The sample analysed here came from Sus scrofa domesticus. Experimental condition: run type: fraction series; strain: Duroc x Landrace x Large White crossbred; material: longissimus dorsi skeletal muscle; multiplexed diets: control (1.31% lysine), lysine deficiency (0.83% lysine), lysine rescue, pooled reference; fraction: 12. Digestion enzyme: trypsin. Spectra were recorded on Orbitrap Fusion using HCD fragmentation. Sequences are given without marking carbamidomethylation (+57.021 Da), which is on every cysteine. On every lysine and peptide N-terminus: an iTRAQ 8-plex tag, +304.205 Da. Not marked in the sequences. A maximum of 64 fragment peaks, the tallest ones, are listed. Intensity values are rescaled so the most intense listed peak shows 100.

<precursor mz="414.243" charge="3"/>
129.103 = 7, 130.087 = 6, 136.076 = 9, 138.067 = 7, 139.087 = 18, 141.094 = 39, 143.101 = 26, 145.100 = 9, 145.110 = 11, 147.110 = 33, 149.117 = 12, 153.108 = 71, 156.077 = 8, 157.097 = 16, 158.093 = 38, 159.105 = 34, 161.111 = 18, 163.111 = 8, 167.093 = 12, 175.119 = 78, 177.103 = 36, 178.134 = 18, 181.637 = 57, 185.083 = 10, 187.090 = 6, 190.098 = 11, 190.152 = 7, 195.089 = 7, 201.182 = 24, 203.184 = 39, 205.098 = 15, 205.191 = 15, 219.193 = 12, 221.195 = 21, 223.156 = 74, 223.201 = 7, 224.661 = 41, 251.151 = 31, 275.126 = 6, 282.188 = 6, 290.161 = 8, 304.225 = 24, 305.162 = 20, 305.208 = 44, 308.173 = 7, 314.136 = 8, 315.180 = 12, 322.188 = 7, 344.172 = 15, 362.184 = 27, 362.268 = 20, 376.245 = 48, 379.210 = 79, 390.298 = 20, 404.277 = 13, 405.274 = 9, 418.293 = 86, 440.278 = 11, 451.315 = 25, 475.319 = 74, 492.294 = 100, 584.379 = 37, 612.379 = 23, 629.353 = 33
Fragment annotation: y1 +R at 175.119; y2 +F at 322.188; y3 +G at 379.210; y4 +I at 492.294; y5 +H at 629.353; y5 2+ at 315.180; b2 +LG at 475.319; b3 +H at 612.379; y1-NH3 at 158.093; y2-NH3 at 305.162; y3-NH3 at 362.184; a3 at 584.379; internal-HIG at 308.173
Leading candidate: LGHHIGFR
Match probability: 99%
Competing matches: nothing close
Modified residues: only the fixed ones
Molecular formula: C50[13C]7H89N18[15N]O12
Share of listed intensity explained: 32%
Cleavages seen: 6 of 7
Neutral mass: 1239.707 Da